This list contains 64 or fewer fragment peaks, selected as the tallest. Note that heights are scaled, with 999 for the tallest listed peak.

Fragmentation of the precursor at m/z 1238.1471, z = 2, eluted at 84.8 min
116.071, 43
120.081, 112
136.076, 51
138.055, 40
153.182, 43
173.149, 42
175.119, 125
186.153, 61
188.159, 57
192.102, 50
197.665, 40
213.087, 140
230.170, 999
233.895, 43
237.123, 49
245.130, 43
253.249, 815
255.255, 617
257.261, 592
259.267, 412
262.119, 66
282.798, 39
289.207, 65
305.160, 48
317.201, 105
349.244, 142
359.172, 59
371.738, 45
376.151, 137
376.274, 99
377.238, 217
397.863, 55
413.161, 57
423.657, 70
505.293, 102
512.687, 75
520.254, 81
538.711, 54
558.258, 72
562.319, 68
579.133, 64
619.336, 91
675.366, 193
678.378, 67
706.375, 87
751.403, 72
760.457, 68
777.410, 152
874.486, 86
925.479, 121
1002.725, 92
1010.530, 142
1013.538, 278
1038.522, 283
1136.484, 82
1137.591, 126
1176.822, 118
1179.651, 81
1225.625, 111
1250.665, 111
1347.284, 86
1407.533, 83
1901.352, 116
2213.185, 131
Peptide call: [TMT6plex]-FQGGSAFNVIPDYVTIGGTFR, firm, 99%
Modifications: a TMT 6/10/11-plex tag on the N-terminus
Formula: C112[13C]4H172N27[15N]O32
Theoretical neutral mass: 2474.2797 Da
Mass error: -0.0 ppm
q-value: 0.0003
Marked peaks: 175.119 (y1); 751.403 (y7); 1013.538 (y9); 1225.625 (y11); 377.238 (b1); 505.293 (b2); 562.319 (b3); 619.336 (b4); 706.375 (b5); 777.410 (b6); 1038.522 (b8); 1137.591 (b9); 1250.665 (b10); 305.160 (y2-NH3); 520.254 (y5-NH3); 349.244 (a1); 678.378 (a5); 1010.530 (a8); 376.151 (internal PDY); 120.081 (F immonium); 136.076 (Y immonium); 230.170 (whole tag)

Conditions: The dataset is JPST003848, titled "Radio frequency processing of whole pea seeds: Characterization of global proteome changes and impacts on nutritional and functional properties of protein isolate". The sample is from Lathyrus oleraceus subsp. oleraceus. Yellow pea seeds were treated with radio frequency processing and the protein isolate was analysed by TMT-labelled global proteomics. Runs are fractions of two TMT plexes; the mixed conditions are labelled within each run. Cleavage enzyme: trypsin. For these measurements the instrument was Q Exactive.